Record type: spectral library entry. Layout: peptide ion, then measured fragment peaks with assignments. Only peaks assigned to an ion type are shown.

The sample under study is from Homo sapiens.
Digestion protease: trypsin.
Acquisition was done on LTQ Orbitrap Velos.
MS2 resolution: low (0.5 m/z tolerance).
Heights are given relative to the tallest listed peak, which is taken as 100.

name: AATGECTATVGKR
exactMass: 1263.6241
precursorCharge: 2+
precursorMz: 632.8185
mz: [244.03, 360.17, 412.11, 418.18, 430.12, 442.12, 459.22, 511.25, 515.10, 533.15, 552.64, 560.35, 561.70, 597.17, 613.35, 623.71, 687.21, 705.22, 732.35, 788.27, 835.37, 836.28, 887.29, 905.34, 964.40, 1021.40, 1022.28, 1090.46, 1122.53]
intensity: [2, 13, 5, 2, 5, 4, 9, 23, 4, 2, 13, 16, 83, 10, 3, 100, 4, 2, 15, 4, 35, 3, 7, 2, 9, 11, 2, 2, 5]
ann: ["b3", "y3", "b5-H2O", "y8++", "b5", "y4-NH3", "y4", "y10++", "b6-H2O", "b6", "y11-H2O++", "y5", "y11++", "y12++", "y6-H2O", "precursor-H2O++", "b8-H2O", "b8", "y7", "b9-H2O", "y8", "y8 iso1", "b10-H2O", "b10", "y9", "y10", "y10 iso1", "b12", "y11"]
How sure: 0.99

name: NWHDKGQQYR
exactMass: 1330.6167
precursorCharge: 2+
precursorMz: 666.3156
mz: [273.02, 420.04, 438.13, 466.14, 516.16, 536.11, 553.13, 554.04, 594.10, 609.37, 651.23, 652.26, 657.71, 658.23, 681.22, 779.35, 780.30, 894.36, 895.30, 1031.46, 1032.41, 1157.43, 1158.44]
intensity: [3, 7, 7, 2, 65, 6, 23, 3, 5, 19, 28, 5, 100, 45, 7, 33, 14, 18, 10, 13, 9, 5, 3]
ann: ["a2", "b3-H2O", "b3", "y3", "y8++", "b4-NH3", "b4", "b4 iso1", "y4", "y9++", "y5", "y5 iso1", "precursor-H2O++", "precursor-NH3++", "b5", "y6", "y6 iso1", "y7", "y7 iso1", "y8", "y8 iso1", "b9", "b9 iso1"]
How sure: 0.99